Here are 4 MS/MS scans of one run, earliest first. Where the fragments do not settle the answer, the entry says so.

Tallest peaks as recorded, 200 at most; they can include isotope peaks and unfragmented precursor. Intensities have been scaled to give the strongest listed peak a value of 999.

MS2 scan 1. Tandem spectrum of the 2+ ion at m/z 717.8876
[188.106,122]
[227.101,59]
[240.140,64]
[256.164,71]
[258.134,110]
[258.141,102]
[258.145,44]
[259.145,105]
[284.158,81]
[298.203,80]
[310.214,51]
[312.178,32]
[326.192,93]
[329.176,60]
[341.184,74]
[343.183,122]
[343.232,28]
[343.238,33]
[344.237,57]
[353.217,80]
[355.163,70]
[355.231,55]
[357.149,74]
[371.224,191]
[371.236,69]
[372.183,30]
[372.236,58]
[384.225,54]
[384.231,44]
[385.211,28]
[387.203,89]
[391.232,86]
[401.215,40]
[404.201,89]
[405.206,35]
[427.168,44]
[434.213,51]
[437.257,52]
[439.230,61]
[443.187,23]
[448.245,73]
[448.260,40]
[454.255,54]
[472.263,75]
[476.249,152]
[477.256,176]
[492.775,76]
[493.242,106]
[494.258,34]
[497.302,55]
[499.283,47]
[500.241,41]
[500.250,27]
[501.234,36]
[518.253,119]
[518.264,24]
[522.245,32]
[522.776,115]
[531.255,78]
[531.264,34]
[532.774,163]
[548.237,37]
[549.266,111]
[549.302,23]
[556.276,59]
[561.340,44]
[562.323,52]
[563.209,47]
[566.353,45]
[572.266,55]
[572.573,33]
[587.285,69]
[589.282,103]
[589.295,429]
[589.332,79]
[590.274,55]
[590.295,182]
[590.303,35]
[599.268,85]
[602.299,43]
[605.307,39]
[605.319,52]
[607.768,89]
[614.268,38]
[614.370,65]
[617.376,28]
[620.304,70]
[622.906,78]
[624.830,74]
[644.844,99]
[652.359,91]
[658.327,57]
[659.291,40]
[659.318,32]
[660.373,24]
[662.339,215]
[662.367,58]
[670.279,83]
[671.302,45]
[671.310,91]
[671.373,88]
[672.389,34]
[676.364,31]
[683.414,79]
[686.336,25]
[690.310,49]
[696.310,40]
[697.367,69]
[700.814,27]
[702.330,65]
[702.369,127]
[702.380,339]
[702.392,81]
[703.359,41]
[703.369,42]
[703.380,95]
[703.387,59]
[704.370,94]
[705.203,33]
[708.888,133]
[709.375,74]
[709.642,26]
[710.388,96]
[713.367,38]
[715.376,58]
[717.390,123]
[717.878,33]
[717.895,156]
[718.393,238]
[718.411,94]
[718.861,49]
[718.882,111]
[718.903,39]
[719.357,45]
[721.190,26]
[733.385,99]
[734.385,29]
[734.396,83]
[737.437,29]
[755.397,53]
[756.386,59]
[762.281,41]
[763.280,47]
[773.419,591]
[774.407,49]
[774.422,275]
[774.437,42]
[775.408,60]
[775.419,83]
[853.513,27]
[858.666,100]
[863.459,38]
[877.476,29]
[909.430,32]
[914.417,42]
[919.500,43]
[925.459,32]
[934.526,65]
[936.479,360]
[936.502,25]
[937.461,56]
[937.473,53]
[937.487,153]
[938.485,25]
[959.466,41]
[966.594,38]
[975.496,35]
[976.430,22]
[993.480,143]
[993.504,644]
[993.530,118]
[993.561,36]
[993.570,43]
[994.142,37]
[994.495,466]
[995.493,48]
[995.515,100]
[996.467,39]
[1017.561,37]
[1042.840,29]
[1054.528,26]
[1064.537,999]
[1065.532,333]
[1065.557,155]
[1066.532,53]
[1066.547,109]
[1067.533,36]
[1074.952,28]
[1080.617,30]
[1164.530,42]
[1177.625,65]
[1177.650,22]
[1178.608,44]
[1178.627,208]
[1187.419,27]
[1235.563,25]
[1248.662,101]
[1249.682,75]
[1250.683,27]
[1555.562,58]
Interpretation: none found
Measured neutral mass: 1433.761 Da

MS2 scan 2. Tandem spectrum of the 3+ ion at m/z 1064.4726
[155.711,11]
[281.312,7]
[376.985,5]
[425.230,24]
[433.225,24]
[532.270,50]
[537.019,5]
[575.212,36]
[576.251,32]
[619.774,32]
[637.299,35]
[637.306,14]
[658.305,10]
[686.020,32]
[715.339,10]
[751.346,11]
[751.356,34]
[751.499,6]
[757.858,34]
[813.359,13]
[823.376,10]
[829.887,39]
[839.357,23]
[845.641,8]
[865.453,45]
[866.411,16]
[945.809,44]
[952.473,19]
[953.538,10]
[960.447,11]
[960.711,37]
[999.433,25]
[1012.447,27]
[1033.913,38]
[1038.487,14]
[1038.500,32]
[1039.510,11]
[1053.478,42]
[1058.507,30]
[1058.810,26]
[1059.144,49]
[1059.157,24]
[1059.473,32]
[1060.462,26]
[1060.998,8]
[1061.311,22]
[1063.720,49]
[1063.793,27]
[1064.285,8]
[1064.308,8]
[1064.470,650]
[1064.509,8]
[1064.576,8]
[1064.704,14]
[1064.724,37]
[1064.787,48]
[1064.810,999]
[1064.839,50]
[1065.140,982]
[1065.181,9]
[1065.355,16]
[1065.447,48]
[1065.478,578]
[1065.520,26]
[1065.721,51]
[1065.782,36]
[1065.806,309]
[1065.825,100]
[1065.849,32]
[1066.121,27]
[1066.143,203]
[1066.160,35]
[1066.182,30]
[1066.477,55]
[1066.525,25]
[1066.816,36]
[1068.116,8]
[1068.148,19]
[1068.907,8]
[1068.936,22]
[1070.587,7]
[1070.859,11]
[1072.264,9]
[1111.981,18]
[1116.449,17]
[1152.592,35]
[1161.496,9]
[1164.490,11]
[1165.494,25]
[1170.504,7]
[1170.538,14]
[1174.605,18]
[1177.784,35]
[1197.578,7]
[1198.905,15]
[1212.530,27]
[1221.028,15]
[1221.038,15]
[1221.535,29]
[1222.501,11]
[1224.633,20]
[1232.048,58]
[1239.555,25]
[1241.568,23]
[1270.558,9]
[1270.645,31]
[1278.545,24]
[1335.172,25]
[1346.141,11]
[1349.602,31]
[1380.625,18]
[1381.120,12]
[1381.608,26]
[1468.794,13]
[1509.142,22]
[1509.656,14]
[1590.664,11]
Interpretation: none found
Measured neutral mass: 3190.396 Da

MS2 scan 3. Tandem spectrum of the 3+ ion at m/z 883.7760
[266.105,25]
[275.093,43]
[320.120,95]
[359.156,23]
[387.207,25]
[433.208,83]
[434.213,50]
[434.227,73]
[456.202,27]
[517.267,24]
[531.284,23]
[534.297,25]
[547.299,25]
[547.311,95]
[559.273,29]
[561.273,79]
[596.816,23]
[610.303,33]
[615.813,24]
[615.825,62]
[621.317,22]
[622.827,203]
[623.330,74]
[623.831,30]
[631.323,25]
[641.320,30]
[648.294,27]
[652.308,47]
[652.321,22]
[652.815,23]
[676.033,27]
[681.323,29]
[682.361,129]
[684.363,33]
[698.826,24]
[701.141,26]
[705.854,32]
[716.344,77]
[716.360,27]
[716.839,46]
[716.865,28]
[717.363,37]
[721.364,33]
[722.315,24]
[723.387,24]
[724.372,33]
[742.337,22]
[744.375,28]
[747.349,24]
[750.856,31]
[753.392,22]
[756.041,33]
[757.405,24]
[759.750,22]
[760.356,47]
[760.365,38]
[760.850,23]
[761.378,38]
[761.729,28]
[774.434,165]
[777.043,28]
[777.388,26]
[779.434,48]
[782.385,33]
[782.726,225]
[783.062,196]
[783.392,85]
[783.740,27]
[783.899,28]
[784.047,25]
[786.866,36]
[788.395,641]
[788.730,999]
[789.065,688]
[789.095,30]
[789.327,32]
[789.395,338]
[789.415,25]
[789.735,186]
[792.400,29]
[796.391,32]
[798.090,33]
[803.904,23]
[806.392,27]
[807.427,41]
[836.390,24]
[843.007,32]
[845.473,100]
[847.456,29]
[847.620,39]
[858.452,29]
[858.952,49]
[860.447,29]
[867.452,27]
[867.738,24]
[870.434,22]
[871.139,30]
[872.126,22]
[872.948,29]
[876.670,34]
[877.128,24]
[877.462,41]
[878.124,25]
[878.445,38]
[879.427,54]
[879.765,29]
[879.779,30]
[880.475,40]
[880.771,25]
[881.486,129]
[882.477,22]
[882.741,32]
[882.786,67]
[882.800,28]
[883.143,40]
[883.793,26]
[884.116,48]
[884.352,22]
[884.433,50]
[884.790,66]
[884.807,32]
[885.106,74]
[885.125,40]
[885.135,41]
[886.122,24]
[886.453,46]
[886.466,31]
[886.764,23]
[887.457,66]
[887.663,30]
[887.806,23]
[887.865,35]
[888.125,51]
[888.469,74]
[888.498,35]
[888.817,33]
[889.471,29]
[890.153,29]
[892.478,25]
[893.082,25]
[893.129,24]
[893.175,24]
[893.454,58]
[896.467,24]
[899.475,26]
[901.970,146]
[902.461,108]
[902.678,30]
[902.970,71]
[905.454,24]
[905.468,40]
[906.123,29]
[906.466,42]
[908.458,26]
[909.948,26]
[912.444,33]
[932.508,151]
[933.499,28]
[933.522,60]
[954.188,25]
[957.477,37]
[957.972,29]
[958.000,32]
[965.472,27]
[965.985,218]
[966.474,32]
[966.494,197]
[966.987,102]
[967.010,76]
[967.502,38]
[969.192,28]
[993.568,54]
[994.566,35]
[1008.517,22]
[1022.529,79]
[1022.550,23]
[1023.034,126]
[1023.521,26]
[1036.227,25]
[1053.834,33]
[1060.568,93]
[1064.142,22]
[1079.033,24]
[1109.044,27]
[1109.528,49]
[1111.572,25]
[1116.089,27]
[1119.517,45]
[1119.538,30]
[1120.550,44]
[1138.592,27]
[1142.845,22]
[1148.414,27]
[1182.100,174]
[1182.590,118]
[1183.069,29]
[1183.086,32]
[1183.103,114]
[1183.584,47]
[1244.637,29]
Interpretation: no peptide assigned
Measured neutral mass: 2648.306 Da

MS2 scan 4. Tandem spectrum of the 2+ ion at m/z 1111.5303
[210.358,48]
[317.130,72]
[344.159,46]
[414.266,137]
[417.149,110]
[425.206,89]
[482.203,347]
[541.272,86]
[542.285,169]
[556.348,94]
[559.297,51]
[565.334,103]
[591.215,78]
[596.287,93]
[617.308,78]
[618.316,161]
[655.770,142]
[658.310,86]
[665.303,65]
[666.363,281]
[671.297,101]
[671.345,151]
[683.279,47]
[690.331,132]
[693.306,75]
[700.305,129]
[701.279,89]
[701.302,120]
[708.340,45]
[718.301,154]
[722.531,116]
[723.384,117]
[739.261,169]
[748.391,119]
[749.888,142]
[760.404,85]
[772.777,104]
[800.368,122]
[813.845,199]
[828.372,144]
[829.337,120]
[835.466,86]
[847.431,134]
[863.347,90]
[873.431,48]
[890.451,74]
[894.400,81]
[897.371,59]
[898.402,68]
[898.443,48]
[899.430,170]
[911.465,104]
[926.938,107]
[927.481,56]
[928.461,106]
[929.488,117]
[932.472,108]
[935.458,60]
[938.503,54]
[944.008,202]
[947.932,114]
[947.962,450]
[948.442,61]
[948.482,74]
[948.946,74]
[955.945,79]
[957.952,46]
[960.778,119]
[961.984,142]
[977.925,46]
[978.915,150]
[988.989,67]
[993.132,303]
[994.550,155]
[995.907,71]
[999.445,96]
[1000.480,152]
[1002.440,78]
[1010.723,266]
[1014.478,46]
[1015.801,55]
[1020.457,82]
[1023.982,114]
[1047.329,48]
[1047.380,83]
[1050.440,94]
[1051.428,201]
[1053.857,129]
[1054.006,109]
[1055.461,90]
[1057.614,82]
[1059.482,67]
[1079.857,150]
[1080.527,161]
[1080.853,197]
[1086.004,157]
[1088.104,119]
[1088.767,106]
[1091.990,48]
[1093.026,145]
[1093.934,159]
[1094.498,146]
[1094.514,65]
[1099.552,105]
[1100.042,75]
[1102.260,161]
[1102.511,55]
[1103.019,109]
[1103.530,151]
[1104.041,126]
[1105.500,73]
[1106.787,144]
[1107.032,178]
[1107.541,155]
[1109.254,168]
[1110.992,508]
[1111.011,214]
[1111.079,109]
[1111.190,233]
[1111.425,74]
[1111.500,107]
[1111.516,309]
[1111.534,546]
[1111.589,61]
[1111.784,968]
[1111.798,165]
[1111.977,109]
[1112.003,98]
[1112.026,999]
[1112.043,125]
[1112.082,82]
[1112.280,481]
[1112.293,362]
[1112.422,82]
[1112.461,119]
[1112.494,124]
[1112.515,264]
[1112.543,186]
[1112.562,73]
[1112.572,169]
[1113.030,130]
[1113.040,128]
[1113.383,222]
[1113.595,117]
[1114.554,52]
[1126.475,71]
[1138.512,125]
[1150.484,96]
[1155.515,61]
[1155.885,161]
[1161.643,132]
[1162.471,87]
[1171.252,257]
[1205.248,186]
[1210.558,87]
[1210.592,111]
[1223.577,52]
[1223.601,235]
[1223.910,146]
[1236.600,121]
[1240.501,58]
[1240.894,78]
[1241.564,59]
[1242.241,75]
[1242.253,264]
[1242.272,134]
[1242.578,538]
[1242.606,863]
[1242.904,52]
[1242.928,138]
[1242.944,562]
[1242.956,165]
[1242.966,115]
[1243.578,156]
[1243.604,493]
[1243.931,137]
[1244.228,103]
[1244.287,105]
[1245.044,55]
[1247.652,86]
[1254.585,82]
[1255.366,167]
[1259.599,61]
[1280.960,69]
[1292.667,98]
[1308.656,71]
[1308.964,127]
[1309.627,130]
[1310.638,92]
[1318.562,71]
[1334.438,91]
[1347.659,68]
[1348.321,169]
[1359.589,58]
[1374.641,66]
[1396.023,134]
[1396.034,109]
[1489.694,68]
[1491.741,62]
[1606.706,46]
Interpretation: no confident match
Measured neutral mass: 2221.046 Da

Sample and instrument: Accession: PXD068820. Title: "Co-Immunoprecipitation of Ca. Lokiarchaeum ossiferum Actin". Origin (species): Candidatus Lokiarchaeum ossiferum. Recorded for this sample: material: formaldehyde-crosslinked cell lysate; treatment: anti-Lokiactin antibody pull-down; extract: immunoprecipitation, on-bead digest. Proteins were subjected to digestion with trypsin. The peptides were measured on timsTOF HT.